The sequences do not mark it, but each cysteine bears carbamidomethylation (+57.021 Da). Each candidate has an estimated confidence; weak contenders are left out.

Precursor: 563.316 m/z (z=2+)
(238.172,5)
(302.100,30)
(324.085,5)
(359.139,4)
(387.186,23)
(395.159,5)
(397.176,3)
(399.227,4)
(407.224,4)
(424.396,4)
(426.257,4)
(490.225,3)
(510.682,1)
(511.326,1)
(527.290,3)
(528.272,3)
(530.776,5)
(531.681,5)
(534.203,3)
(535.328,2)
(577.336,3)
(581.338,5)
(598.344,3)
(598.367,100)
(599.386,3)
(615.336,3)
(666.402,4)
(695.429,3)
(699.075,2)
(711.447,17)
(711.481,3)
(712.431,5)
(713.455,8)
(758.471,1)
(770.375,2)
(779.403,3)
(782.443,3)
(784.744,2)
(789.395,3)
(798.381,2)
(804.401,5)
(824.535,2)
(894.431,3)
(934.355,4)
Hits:
1. GDEIIPIVNR | 90%
Mods: none
Chemical formula: C49H84N14O16
Share of listed intensity explained: 52%
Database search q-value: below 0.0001
Organism: Brucella abortus
Order not shown by the fragments: G1-E3, P6-R10
Assigned peaks: 302.100 b3, 397.176 b4-H2O, 528.272 b5, 581.338 y5-NH3, 598.367 y5, 711.447 y6, 824.535 y7

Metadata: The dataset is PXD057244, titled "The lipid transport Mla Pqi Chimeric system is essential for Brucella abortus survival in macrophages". The origin of the sample is Brucella abortus. Sample conditions: material: cell lysate; extract: Strep-tag affinity pull-down of MpcA (MagStrep XT beads). Digested with trypsin. The peptides were measured on timsTOF Pro.